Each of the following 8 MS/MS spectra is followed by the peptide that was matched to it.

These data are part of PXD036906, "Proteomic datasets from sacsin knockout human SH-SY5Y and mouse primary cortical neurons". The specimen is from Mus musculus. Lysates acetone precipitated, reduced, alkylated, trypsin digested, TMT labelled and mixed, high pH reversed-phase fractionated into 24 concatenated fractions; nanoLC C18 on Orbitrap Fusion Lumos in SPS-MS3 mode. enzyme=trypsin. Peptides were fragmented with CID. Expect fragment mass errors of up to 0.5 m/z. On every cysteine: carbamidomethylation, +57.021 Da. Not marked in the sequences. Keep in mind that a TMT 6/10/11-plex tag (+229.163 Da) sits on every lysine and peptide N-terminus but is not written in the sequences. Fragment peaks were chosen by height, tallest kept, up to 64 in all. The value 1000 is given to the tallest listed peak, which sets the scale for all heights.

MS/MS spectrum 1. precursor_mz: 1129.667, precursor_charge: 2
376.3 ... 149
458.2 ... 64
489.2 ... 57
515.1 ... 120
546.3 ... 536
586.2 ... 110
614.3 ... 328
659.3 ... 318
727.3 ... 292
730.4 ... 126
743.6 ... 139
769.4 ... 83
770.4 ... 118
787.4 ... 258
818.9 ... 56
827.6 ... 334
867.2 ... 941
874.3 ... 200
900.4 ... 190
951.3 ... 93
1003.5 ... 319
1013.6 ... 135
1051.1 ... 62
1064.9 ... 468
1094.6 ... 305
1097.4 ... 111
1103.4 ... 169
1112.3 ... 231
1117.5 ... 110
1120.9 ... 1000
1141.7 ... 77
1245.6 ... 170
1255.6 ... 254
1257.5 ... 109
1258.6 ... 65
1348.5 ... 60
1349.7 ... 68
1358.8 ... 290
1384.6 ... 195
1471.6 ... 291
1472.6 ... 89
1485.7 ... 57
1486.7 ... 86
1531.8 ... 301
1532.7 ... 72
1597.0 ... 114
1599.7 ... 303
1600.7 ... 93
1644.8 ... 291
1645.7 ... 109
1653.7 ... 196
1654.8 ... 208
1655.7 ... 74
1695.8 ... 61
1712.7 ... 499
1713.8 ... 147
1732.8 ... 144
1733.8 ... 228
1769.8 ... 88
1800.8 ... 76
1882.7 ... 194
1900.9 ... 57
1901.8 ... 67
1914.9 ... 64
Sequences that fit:
- NNGVLFENQLLQIGLK (confidence 99%)
Peak labels:
376.3: y1
458.2: b2
489.2: y2
515.1: b3
546.3: y3
586.2: a4
614.3: b4
659.3: y4
727.3: b5
769.4: y5-H2O
770.4: y5-NH3
787.4: y5
874.3: b6
900.4: y6
1003.5: b7
1013.6: y7
1117.5: b8
1141.7: y8
1245.6: b9
1255.6: y9
1384.6: y10
1471.6: b11
1472.6: b11 isotope
1531.8: y11
1532.7: y11 isotope
1599.7: b12
1600.7: b12 isotope
1644.8: y12
1645.7: y12 isotope
1695.8: b13-NH3
1712.7: b13
1713.8: b13 isotope
1769.8: b14
1800.8: y14
1882.7: b15
1914.9: y15

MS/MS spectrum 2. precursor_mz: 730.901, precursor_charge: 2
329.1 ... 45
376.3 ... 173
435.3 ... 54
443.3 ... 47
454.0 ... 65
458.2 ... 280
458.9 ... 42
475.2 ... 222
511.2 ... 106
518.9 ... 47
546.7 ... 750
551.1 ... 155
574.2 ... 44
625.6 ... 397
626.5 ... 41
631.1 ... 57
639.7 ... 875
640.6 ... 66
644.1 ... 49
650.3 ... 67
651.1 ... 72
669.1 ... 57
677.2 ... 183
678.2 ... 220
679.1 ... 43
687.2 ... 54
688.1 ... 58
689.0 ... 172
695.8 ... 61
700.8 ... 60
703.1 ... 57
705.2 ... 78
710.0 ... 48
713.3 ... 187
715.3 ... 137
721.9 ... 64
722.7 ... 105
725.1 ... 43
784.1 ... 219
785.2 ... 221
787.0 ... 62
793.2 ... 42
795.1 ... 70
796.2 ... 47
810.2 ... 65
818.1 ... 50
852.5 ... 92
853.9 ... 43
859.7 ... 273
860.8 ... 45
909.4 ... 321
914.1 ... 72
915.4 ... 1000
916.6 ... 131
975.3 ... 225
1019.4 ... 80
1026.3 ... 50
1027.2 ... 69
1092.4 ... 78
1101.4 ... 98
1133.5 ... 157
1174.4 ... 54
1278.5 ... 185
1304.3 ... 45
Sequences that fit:
- VNPEDLEFIR (confidence 90%)
Peak labels:
329.1: b1
435.3: y3
443.3: b2
677.2: y5
721.9: precursor-H2O^2
722.7: precursor-NH3^2

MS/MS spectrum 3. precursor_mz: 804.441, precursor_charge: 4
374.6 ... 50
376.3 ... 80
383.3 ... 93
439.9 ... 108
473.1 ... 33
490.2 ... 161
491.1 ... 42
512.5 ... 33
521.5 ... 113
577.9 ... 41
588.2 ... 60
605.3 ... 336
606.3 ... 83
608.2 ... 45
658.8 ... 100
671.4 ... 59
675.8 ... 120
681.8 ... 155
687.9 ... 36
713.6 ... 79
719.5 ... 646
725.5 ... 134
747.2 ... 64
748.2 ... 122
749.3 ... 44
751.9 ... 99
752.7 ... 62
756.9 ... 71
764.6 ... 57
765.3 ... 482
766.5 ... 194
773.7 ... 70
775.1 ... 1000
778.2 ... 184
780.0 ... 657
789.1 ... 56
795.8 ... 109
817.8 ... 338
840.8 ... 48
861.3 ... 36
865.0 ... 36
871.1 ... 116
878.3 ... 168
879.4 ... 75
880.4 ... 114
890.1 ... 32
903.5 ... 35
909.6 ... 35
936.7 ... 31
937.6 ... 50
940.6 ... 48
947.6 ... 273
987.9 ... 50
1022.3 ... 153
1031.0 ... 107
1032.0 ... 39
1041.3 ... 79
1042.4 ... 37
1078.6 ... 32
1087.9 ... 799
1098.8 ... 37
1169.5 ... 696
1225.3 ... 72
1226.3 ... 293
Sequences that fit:
- VNIDFEPFKPINTSLYLCDNK (confidence 99%)
Peak labels:
376.3: y1
383.3: y4^2
439.9: y5^2
490.2: y2
491.1: y2 isotope
577.9: y7^2
588.2: y3-NH3
605.3: y3
606.3: y3 isotope
671.4: b4
747.2: y4-H2O
748.2: y4-NH3
749.3: y4-NH3 isotope
765.3: y4
775.1: b9^2
871.1: b11-H2O^2
878.3: y5
879.4: y5 isotope
880.4: b11^2
1031.0: b14^2
1087.9: b15^2
1169.5: b16^2

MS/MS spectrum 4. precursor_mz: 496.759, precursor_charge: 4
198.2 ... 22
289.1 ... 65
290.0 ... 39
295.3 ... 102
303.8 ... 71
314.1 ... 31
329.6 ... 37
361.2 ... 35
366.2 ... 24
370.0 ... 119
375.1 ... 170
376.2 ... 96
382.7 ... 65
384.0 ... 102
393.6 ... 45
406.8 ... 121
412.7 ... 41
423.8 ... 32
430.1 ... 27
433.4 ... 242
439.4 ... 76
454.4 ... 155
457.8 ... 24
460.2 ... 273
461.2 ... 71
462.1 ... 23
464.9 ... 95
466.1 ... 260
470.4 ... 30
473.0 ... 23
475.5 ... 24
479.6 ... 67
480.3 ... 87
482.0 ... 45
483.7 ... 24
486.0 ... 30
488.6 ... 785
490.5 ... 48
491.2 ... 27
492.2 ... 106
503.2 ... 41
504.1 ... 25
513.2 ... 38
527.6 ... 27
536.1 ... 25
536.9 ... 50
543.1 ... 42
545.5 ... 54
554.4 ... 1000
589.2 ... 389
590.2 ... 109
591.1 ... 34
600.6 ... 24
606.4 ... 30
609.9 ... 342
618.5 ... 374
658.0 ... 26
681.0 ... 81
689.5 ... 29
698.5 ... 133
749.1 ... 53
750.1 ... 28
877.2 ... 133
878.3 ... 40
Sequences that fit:
- MVECQLETHNHK (confidence 99%)
Peak labels:
295.3: b3^2
361.2: b1
370.0: y7^3
375.1: b4^2
433.4: y5^2
460.2: b2
461.2: b2 isotope
466.1: y9^3
488.6: y6-H2O^2
492.2: precursor-H2O^4
513.2: y2
554.4: y7^2
589.2: b3
590.2: b3 isotope
618.5: y8^2
698.5: y9^2
749.1: b4
750.1: b4 isotope
877.2: b5
878.3: b5 isotope

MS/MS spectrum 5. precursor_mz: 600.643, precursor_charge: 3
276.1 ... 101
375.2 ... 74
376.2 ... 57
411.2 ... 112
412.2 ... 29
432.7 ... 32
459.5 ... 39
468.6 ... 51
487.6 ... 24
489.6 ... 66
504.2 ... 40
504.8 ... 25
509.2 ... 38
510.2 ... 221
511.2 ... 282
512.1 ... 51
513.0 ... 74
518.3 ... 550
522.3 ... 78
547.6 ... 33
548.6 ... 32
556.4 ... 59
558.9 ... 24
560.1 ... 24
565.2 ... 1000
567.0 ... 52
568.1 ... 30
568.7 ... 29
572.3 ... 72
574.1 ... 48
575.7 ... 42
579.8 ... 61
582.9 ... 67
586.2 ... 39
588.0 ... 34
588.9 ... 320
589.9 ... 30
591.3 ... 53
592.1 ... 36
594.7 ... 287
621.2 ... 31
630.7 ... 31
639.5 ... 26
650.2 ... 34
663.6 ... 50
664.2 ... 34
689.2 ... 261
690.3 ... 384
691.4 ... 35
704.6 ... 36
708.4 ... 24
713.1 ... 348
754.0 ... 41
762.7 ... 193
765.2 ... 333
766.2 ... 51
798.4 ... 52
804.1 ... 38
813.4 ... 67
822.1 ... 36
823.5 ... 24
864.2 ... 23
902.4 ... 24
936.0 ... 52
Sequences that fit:
- VYEGGSNVDQFVTR (confidence 90%)
Peak labels:
276.1: y2
375.2: y3
432.7: y7^2
518.3: b8^2
522.3: y4
594.7: precursor-H2O^3
621.2: b3
713.1: b11^2
762.7: b12^2
765.2: y6
766.2: y6 isotope

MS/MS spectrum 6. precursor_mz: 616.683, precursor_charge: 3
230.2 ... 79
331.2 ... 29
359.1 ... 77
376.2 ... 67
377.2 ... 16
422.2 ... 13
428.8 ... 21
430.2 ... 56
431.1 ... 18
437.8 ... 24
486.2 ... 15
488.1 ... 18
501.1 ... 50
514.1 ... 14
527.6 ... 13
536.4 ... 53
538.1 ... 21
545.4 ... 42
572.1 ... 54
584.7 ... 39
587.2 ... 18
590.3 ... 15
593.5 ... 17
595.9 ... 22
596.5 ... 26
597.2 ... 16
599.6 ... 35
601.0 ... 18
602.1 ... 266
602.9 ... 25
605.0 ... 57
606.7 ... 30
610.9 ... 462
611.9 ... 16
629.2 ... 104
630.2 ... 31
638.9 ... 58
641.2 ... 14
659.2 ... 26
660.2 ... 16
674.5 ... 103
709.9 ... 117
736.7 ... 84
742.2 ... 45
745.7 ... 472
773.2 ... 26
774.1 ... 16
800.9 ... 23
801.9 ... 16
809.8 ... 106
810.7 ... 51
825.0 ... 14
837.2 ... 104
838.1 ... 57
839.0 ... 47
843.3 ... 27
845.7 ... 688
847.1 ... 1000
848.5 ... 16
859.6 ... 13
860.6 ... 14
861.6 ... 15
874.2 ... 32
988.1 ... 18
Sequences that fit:
- EAAASNTNTLNRK (confidence 99%)
Peak labels:
331.2: a1
376.2: y1
377.2: y1 isotope
430.2: b2
431.1: b2 isotope
437.8: b7^2
501.1: b3
572.1: b4
602.1: b10^2
610.9: precursor-H2O^3
638.9: y9^2
674.5: y10^2
709.9: y11^2
745.7: y12^2
874.2: b7

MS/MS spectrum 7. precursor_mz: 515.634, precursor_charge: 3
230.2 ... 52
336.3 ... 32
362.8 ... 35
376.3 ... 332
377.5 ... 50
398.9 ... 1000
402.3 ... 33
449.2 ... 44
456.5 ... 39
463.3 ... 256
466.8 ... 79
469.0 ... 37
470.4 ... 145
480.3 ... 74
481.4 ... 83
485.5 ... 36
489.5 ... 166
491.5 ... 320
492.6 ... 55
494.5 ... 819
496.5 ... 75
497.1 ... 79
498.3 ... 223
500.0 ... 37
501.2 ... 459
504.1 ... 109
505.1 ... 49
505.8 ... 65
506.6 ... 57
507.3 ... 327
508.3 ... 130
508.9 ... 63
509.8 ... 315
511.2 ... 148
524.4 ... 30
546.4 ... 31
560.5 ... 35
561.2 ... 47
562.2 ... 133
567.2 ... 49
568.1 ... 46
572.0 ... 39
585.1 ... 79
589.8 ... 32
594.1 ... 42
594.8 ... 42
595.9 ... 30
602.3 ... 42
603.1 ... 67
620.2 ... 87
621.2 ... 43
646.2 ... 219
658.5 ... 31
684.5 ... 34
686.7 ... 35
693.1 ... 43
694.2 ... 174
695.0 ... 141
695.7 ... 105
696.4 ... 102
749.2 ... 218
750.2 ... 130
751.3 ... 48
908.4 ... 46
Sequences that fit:
- RPTPDELMK (confidence 95%)
Peak labels:
376.3: y1
398.9: b5^2
463.3: b6^2
481.4: y6^2
507.3: y2
508.3: y2 isotope
509.8: precursor-H2O^3
511.2: b7-NH3^2 or b7-H2O^2
602.3: y3-H2O
620.2: y3
621.2: y3 isotope
749.2: y4
750.2: y4 isotope

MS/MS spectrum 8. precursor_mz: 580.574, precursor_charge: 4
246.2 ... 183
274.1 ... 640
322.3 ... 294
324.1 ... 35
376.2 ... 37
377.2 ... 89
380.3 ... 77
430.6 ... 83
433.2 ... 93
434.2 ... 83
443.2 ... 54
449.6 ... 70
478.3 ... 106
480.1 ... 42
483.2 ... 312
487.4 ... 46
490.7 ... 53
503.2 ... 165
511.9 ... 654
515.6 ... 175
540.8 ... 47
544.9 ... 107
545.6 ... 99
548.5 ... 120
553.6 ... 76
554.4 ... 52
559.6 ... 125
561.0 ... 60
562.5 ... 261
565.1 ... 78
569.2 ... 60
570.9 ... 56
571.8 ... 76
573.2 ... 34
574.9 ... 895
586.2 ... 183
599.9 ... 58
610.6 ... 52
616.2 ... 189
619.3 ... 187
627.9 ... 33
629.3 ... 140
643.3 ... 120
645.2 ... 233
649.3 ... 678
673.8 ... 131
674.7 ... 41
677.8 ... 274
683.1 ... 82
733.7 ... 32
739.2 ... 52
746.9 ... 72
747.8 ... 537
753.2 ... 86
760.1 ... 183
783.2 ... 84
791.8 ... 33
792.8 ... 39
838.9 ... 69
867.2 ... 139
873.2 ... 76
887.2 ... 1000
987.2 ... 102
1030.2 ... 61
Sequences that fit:
- AAAGQESEGPAVGPPQPLGK (confidence 99%)
Peak labels:
274.1: y3^2
322.3: y4^2
376.2: y1
433.2: y2
443.2: b3
483.2: y7^2
511.9: y8^2
599.9: b11^2
643.3: y4
645.2: y11^2
649.3: b12^2
673.8: y12^2
677.8: b13^2
838.9: b16^2
887.2: b17^2